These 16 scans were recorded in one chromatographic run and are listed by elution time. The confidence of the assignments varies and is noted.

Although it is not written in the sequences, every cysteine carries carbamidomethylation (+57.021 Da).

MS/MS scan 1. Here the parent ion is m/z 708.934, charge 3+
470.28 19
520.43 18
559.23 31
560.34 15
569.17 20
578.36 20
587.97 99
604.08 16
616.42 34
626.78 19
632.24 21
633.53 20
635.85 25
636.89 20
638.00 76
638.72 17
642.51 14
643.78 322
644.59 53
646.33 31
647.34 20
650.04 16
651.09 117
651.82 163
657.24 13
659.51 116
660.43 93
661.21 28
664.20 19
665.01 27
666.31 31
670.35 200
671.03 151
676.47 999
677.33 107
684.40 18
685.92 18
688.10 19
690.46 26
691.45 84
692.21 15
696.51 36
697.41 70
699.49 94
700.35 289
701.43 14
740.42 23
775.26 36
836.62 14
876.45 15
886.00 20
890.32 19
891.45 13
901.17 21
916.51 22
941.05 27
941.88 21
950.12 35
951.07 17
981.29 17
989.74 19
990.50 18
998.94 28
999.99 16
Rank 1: KPESSKDS[Phospho]S[Phospho]EDESGPEEK [45%] / KPES[Phospho]SKDSS[Phospho]EDESGPEEK [15%] / KPESS[Phospho]KDSS[Phospho]EDESGPEEK [15%] / KPES[Phospho]SKDS[Phospho]SEDESGPEEK [10%]
The doubt is over which residue is modified.
Source protein: ADP-ribose glycohydrolase MACROD2 (Macrod2, Q3UYG8) | Precursor neutral mass: 2123.780 Da
Peak annotations (best match): 559.23 [y5], 646.33 [y6], 886.00 [y15++], 998.94 [y17++], 740.42 [b12++], 691.45 [b12-H3PO4++], 941.05 [b17-H3PO4++], 676.47 [parent-H3PO4+++], 560.34 [y5 M+1]

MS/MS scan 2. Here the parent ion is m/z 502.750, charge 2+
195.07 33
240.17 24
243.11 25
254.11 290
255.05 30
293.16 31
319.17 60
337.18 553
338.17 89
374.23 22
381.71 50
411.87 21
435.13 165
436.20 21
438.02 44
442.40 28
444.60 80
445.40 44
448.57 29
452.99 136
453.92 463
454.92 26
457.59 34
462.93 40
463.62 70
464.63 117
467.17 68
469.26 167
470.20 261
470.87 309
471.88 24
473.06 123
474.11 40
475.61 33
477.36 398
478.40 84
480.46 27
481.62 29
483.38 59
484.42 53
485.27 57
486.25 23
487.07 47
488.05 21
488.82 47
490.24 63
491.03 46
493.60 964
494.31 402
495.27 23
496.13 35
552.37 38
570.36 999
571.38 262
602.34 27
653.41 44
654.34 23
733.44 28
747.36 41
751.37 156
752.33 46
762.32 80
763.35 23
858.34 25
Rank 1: RPT[Phospho]PPASAK [98%]
Backbone bonds with an ion: 4 of 8 | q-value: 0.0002 | Source protein: Voltage-dependent L-type calcium channel subunit beta-1 (Cacnb1, Q8R3Z5) | Precursor neutral mass: 1003.485 Da
Peak annotations: 473.06 [y5], 570.36 [y6], 751.37 [y7], 254.11 [b2], 435.13 [b3], 858.34 [b8], 552.37 [y6-H2O], 653.41 [y7-H3PO4], 337.18 [b3-H3PO4], 602.34 [b6-H3PO4], 453.92 [parent-H3PO4++], 493.60 [parent-H2O++], 436.20 [b3 M+1], 474.11 [y5 M+1], 571.38 [y6 M+1], 654.34 [y7-H3PO4 M+1], 752.33 [y7 M+1]

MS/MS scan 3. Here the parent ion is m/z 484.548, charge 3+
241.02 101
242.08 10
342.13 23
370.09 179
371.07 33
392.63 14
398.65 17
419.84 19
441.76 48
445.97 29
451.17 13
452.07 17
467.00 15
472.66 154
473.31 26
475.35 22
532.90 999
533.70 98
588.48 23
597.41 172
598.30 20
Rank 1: EEEPEAEKS[Phospho]PVK [90%]
Backbone bonds with an ion: 3 of 11 | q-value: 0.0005 | Source protein: Neurofilament medium polypeptide (Nefm, P08553) | Precursor neutral mass: 1450.622 Da
Peak annotations: 532.90 [y9++], 597.41 [y10++], 441.76 [y11+++], 475.35 [y8-H2O++], 588.48 [y10-H2O++], 241.02 [b2-H2O], 370.09 [b3-H2O], 371.07 [b3-H2O M+1]

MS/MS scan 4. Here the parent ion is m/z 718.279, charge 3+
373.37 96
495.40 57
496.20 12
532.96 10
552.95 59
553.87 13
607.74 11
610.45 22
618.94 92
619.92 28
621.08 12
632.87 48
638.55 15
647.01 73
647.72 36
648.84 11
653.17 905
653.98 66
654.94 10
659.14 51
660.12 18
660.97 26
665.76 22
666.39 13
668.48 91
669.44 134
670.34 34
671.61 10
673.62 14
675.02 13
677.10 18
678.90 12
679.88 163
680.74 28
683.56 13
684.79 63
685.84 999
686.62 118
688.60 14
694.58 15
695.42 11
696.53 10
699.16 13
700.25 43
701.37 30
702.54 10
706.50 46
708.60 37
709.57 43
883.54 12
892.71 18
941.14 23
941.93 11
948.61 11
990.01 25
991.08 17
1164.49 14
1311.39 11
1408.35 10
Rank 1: AS[Phospho]VRGSS[Phospho]EDDEDTRTPDR [40%] / ASVRGS[Phospho]S[Phospho]EDDEDTRTPDR [35%] / AS[Phospho]VRGS[Phospho]SEDDEDTRTPDR [20%]
The doubt is over which residue is modified.
Source protein: LEM domain-containing protein 2 (Lemd2, Q6DVA0) | Precursor neutral mass: 2151.815 Da
Peak annotations (best match): 373.37 [y6++], 495.40 [y8++], 552.95 [y9++], 610.45 [y10++], 990.01 [b17++], 665.76 [y11-H2O++], 709.57 [y12-H3PO4++], 706.50 [b13-H3PO4++], 941.14 [b17-H3PO4++], 685.84 [parent-H3PO4+++]

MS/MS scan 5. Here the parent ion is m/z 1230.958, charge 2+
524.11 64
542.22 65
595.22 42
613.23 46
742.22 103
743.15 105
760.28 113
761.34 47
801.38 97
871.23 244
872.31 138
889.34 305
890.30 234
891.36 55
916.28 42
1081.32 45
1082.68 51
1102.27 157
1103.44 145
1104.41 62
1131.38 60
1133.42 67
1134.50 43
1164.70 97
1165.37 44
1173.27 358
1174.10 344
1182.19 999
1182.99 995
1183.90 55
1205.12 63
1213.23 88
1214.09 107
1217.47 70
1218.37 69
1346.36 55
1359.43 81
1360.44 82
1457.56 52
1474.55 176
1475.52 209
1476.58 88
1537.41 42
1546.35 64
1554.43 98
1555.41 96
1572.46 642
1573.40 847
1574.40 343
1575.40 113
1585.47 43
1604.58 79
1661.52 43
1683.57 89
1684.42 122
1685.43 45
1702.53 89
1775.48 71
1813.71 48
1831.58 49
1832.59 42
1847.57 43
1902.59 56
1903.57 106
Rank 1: AETEEAEEPEEDGEDNAS[Phospho]GSASK [45%] / AETEEAEEPEEDGEDNASGSAS[Phospho]K [20%] / AETEEAEEPEEDGEDNASGS[Phospho]ASK [20%]
The doubt is over which residue is modified.
Source protein: Microtubule-associated protein 1B (Map1b, P14873) | Precursor neutral mass: 2459.901 Da
Peak annotations (best match): 801.38 [y8], 916.28 [y9], 1102.27 [y11], 1217.47 [y12], 1346.36 [y13], 1475.52 [y14], 1572.46 [y15], 760.28 [b7], 889.34 [b8], 1359.43 [b12], 1457.56 [y14-H2O], 1474.55 [y15-H3PO4], 1683.57 [y16-H2O], 1813.71 [y17-NH3], 542.22 [b5-H2O], 613.23 [b6-H2O], 742.22 [b7-H2O], 871.23 [b8-H2O], 1182.19 [parent-H3PO4++], 761.34 [b7 M+1], 872.31 [b8-H2O M+1], 1360.44 [b12 M+1], 1476.58 [y14 M+1]

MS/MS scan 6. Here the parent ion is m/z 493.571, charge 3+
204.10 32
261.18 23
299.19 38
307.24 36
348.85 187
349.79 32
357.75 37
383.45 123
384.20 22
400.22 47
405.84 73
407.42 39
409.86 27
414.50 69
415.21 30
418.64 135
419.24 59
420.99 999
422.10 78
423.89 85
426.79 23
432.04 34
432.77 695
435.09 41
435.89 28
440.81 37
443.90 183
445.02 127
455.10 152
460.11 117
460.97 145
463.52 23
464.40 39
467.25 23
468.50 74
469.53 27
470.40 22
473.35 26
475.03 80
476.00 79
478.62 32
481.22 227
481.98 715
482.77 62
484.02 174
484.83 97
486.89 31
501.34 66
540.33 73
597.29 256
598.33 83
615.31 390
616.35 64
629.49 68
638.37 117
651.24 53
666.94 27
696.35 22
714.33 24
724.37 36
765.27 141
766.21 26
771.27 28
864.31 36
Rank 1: RS[Phospho]PTENVNTPVGK [90%] / RSPT[Phospho]ENVNTPVGK [10%]
The doubt is over which residue is modified.
Backbone bonds with an ion: 7 of 12 | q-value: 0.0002 | Source protein: MAP kinase-activating death domain protein (Madd, Q80U28) | Precursor neutral mass: 1477.691 Da
Peak annotations (best match): 204.10 [y2], 400.22 [y4], 501.34 [y5], 615.31 [y6], 714.33 [y7], 357.75 [y7++], 420.99 [b3], 651.24 [b5], 765.27 [b6], 864.31 [b7], 432.77 [b7++], 638.37 [b11++], 597.29 [y6-H2O], 348.85 [y7-H2O++], 423.89 [b7-H2O++], 440.81 [b8-H3PO4++], 460.97 [parent-H3PO4+++], 422.10 [b3 M+1], 598.33 [y6-H2O M+1], 616.35 [y6 M+1]

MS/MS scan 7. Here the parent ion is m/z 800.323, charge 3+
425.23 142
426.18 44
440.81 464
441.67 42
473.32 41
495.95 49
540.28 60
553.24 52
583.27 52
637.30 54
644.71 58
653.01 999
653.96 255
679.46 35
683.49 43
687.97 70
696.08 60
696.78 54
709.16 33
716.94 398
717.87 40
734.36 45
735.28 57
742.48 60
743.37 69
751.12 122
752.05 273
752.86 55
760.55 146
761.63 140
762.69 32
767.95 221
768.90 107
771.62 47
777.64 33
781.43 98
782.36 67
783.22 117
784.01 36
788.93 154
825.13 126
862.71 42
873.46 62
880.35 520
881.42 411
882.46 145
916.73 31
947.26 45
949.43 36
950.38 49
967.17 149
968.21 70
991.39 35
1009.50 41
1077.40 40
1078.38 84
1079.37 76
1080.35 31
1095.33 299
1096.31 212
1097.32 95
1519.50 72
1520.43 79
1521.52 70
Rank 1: SEMCENSEQPQAQPET[Phospho]PTQK [75%] / SEMCENSEQPQAQPETPT[Phospho]QK [25%]
The doubt is over which residue is modified.
Source protein: Reticulon-3 (Rtn3, Q9ES97) | Precursor neutral mass: 2397.947 Da
Peak annotations (best match): 473.32 [y4], 783.22 [y6], 880.35 [y7], 440.81 [y7++], 540.28 [y9++], 653.01 [y11++], 716.94 [y12++], 781.43 [y13++], 825.13 [y14++], 751.12 [b6], 967.17 [b8], 1095.33 [b9], 696.08 [b12++], 1519.50 [b13], 760.55 [b13++], 991.39 [y8-NH3], 1078.38 [b19-H3PO4++ or b9-NH3], 767.95 [parent-H3PO4+++], 968.21 [b8 M+1], 1096.31 [b9 M+1], 1520.43 [b13 M+1]

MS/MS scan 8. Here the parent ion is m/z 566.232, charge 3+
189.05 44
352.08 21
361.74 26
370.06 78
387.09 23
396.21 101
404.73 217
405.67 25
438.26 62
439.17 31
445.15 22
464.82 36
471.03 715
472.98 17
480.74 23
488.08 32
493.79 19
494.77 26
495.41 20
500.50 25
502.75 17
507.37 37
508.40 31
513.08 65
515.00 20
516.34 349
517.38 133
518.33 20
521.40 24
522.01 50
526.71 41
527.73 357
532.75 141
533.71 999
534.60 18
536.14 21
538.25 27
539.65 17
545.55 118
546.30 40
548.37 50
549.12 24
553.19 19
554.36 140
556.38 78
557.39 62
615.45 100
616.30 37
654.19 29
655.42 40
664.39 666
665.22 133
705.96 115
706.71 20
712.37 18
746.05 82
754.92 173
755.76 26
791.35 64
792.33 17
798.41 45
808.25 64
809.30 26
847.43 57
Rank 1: TST[Phospho]PVRS[Phospho]PGGSTMMK [98%]
Backbone bonds with an ion: 5 of 14 | Source protein: Paralemmin-1 (Palm, Q9Z0P4) | Precursor neutral mass: 1695.674 Da
Peak annotations: 654.19 [y6], 808.25 [y8], 404.73 [y8++], 664.39 [y12++], 754.92 [y13++], 798.41 [y14++], 532.75 [y14+++], 189.05 [b2], 370.06 [b3], 615.45 [y12-H3PO4++], 705.96 [y13-H3PO4++], 746.05 [y13-H2O++], 471.03 [y13-H3PO4+++], 352.08 [b3-H2O], 545.55 [b11-H3PO4++], 396.21 [b7-H3PO4++ or y8-NH3++], 533.71 [parent-H3PO4+++], 809.30 [y8 M+1]

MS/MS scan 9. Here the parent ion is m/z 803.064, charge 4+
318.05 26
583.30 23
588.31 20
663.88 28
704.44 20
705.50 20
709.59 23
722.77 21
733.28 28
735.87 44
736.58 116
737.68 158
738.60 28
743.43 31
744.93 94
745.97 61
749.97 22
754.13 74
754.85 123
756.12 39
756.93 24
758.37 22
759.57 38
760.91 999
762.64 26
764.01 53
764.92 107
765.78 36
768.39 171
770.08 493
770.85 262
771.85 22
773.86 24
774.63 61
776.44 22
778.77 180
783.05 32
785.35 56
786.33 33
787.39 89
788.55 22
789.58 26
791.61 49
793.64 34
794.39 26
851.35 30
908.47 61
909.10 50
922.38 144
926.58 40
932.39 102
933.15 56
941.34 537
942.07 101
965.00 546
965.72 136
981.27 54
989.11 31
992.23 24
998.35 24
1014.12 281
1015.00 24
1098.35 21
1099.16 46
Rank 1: GLM[Oxidation]AGGRPEGQYS[Phospho]EDEDTDT[Phospho]EEYREAK [30%] / GLM[Oxidation]AGGRPEGQYS[Phospho]EDEDT[Phospho]DTEEYREAK [25%] / GLM[Oxidation]AGGRPEGQYS[Phospho]EDEDTDTEEY[Phospho]REAK [10%] / GLM[Oxidation]AGGRPEGQYSEDEDT[Phospho]DT[Phospho]EEYREAK [5%]
The doubt is over which residue is modified.
Precursor neutral mass: 3208.227 Da
Peak annotations (best match): 941.34 [y23+++], 965.00 [y24+++], 1014.12 [y25+++], 318.05 [b3], 932.39 [y24-H3PO4+++], 773.86 [b15-H3PO4++], 965.72 [b25-H3PO4+++], 922.38 [y22+++ or b24-H3PO4+++], 778.77 [parent-H3PO4++++]

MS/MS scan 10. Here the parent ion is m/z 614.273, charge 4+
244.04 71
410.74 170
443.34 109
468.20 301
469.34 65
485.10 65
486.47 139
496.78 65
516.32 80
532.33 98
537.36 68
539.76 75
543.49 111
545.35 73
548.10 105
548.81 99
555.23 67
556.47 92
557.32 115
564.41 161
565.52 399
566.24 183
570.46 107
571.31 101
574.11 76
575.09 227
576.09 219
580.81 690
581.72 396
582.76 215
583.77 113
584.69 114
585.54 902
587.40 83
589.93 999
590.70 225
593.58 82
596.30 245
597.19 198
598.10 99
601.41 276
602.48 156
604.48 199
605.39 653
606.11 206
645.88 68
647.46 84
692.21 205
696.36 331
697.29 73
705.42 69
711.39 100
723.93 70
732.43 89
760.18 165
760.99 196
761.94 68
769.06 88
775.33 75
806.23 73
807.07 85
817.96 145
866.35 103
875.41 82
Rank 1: LQHTGPADDGATRS[Phospho]PSIDS[Phospho]IQK [50%] / LQHTGPADDGATRS[Phospho]PS[Phospho]IDSIQK [20%] / LQHTGPADDGATRSPS[Phospho]IDS[Phospho]IQK [15%]
The doubt is over which residue is modified.
Source protein: Plakophilin-4 (Pkp4, Q68FH0) | Precursor neutral mass: 2453.063 Da
Peak annotations (best match): 555.23 [y4], 645.88 [y10++], 696.36 [y11++], 817.96 [y14++], 875.41 [y15++], 537.36 [b5], 705.42 [b7], 410.74 [b8++], 468.20 [b9++], 532.33 [b11++], 647.46 [y11-H3PO4++], 769.06 [y14-H3PO4++], 589.93 [parent-H3PO4++++]

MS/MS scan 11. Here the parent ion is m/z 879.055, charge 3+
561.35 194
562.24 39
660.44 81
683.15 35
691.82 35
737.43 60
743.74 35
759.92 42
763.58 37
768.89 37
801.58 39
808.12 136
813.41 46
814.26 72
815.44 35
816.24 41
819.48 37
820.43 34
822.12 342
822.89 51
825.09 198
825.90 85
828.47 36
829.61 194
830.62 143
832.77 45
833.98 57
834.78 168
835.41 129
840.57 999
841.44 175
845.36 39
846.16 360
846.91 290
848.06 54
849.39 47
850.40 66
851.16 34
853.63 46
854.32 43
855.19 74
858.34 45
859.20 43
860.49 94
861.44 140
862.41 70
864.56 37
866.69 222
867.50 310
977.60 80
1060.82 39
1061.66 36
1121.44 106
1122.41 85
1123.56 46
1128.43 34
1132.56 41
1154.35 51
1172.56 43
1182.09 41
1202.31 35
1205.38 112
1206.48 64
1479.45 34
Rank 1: QSLGES[Phospho]PRTLS[Phospho]PTPSAEGYQDVR [75%] / QS[Phospho]LGESPRTLS[Phospho]PTPSAEGYQDVR [10%] / QSLGES[Phospho]PRTLSPT[Phospho]PSAEGYQDVR [5%]
The doubt is over which residue is modified.
Source protein: Actin-binding LIM protein 1 (Ablim1, Q8K4G5) | Precursor neutral mass: 2634.143 Da
Peak annotations (best match): 737.43 [y6], 866.69 [y7], 1121.44 [y10], 561.35 [y10++], 660.44 [y12++], 743.74 [y13++], 977.60 [y17++], 849.39 [y7-NH3], 846.16 [parent-H3PO4+++], 1122.41 [y10 M+1]

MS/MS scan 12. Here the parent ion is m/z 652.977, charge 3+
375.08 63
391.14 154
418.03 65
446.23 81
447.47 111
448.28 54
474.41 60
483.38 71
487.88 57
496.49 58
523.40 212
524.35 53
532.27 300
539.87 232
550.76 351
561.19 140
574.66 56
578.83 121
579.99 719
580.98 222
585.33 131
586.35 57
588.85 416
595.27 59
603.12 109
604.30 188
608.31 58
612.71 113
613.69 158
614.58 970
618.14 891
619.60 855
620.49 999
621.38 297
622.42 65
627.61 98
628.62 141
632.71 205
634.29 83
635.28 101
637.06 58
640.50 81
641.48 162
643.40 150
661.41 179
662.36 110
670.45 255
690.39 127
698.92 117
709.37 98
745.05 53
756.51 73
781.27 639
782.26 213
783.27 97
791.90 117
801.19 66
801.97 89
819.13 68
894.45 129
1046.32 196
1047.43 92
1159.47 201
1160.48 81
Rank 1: QNLLAS[Phospho]REALYGDAAER [99%]
Backbone bonds with an ion: 10 of 16 | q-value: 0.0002 | Source protein: Voltage-dependent P/Q-type calcium channel subunit alpha-1A (Cacna1a, P97445) | Precursor neutral mass: 1955.909 Da
Peak annotations: 375.08 [y3], 446.23 [y4], 561.19 [y5], 618.14 [y6], 781.27 [y7], 391.14 [y7++], 709.37 [y12++], 745.05 [y13++], 801.19 [y14++], 496.49 [b8++], 532.27 [b9++], 588.85 [b10++], 670.45 [b11++], 698.92 [b12++], 756.51 [b13++], 791.90 [b14++], 661.41 [b11-H2O++], 447.47 [y8++ or b8-H3PO4++], 894.45 [y8 or b8-H3PO4], 620.49 [parent-H3PO4+++], 782.26 [y7 M+1]

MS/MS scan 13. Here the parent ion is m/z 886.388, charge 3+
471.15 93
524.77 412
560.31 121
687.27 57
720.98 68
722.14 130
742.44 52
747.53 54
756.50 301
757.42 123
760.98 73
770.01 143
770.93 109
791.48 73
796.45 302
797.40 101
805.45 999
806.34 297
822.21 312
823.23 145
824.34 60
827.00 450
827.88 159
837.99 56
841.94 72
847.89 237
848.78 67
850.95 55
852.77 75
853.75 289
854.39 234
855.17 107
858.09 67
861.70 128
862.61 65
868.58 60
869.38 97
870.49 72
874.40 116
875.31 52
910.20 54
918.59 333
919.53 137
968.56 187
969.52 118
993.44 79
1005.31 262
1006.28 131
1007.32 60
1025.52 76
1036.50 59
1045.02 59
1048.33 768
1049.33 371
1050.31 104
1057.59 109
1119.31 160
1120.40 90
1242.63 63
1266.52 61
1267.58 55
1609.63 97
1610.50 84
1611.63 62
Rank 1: SRS[Phospho]PVDSPVPASMFAPEPSS[Phospho]PGAAR [55%] / SRS[Phospho]PVDSPVPASMFAPEPS[Phospho]SPGAAR [20%] / S[Phospho]RSPVDSPVPASMFAPEPSS[Phospho]PGAAR [5%]
The doubt is over which residue is modified.
Source protein: GTP-binding protein 1 (Gtpbp1, O08582) | Precursor neutral mass: 2656.142 Da
Peak annotations (best match): 471.15 [y5], 822.21 [y8], 1048.33 [y10], 524.77 [y10++], 1119.31 [y11], 560.31 [y11++], 1266.52 [y12], 827.00 [y16++], 968.56 [y19++], 722.14 [b6], 1005.31 [b9], 770.01 [b14++], 1609.63 [b15], 805.45 [b15++], 918.59 [b17++], 687.27 [b13-H2O++], 720.98 [b14-H3PO4++], 756.50 [b15-H3PO4++], 796.45 [b15-H2O++], 869.38 [b17-H3PO4++], 1045.02 [b20-H3PO4++], 823.23 [y8 M+1], 1006.28 [b9 M+1], 1049.33 [y10 M+1], 1120.40 [y11 M+1], 1267.58 [y12 M+1], 1610.50 [b15 M+1]

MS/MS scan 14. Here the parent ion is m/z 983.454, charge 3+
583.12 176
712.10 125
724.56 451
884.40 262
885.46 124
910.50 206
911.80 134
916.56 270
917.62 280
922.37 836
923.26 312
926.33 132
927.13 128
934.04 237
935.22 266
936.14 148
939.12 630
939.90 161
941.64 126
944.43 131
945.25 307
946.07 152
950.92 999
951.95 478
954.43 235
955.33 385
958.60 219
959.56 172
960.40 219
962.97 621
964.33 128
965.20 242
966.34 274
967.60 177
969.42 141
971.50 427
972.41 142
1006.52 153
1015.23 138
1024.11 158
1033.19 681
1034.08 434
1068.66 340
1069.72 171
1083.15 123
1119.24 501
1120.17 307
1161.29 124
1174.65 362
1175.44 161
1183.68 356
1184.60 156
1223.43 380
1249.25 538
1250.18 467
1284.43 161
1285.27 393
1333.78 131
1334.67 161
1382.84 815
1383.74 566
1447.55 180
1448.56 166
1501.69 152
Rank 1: SPPVAMETASTGMAAVPDALDHS[Phospho]PSSTLK [65%] / SPPVAMETASTGMAAVPDALDHSPSS[Phospho]TLK [10%] / SPPVAMETASTGMAAVPDALDHSPS[Phospho]STLK [10%] / SPPVAMETASTGMAAVPDALDHSPSST[Phospho]LK [5%]
The doubt is over which residue is modified.
Source protein: Reticulon-1 (Rtn1, Q8K0T0) | Precursor neutral mass: 2947.340 Da
Peak annotations (best match): 1447.55 [y13], 724.56 [y13++], 910.50 [y17++], 939.12 [y18++], 1033.19 [y20++], 1068.66 [y21++], 1119.24 [y22++], 1183.68 [y23++], 1249.25 [y24++], 1284.43 [y25++], 1382.84 [y27++], 922.37 [y27+++], 884.40 [b9], 971.50 [b10], 1501.69 [b16], 583.12 [b6 or y10++], 950.92 [parent-H3PO4+++], 885.46 [b9 M+1], 972.41 [b10 M+1], 1448.56 [y13 M+1]

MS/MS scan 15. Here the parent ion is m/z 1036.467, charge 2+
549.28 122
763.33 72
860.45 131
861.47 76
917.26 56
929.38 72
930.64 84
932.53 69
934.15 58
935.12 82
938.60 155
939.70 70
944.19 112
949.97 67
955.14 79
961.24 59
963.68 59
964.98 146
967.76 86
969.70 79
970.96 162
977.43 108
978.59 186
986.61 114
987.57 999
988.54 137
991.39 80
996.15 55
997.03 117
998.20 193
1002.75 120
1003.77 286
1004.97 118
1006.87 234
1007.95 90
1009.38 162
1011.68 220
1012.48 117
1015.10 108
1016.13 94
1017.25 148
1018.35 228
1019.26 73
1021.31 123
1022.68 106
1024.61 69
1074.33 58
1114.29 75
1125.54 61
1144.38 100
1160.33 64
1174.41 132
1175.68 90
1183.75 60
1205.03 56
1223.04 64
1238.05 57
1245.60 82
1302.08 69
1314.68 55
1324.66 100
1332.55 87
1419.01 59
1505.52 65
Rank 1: SPYFSASSAFS[Phospho]PTILSSDK [85%]
Backbone bonds with an ion: 6 of 18 | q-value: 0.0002 | Source protein: Kinesin-like protein KIF21A (Kif21a, Q9QXL2) | Precursor neutral mass: 2070.919 Da
Peak annotations: 549.28 [y5], 763.33 [y7], 860.45 [y8], 1174.41 [y10], 1245.60 [y11], 1332.55 [y12], 929.38 [y9-H3PO4], 1009.38 [y9-H2O], 1314.68 [y12-H2O], 1114.29 [b11-H3PO4], 1505.52 [b14-H2O], 944.19 [y18-H3PO4++ or y17++], 987.57 [parent-H3PO4++], 861.47 [y8 M+1]

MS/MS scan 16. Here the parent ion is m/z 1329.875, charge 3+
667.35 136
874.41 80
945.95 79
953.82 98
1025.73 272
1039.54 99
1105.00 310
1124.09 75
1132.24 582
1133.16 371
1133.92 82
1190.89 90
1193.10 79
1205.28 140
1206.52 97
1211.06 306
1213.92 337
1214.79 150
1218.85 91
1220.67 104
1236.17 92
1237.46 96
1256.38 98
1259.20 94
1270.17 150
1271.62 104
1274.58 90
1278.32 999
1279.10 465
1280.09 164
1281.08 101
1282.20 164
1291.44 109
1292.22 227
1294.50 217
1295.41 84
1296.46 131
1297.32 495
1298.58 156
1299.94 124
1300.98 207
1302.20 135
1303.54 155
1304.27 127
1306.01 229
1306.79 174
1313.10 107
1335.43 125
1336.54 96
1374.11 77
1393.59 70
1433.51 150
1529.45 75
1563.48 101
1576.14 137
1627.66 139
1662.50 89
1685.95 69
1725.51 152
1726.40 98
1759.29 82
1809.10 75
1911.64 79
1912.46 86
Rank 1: NMQPTES[Phospho]ADS[Phospho]LVEYGEGDQSIFNEDGSFIGAYTGAK [25%] / NMQPT[Phospho]ES[Phospho]ADSLVEYGEGDQSIFNEDGSFIGAYTGAK [15%] / NMQPT[Phospho]ESADS[Phospho]LVEYGEGDQSIFNEDGSFIGAYTGAK [15%]
The doubt is over which residue is modified.
Precursor neutral mass: 3986.603 Da
Peak annotations (best match): 667.35 [y7], 1132.24 [y22++], 1213.92 [y23++], 1278.32 [y24++], 1759.29 [y32++], 1433.51 [b12], 1911.64 [b16], 1298.58 [y13-NH3], 1335.43 [b12-H3PO4], 1627.66 [b14-H3PO4], 1725.51 [b14 or b31++], 1297.32 [parent-H3PO4+++], 1336.54 [b12-H3PO4 M+1], 1912.46 [b16 M+1]

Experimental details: Organism of origin: Mus musculus. The sample: material: hippocampus; time: 9 months of age; extract: TiO2-enriched phosphopeptides. The protease used was trypsin. Precursors were fragmented using CID; instrument: LTQ Orbitrap Elite. Expect fragment mass errors of up to 0.5 m/z.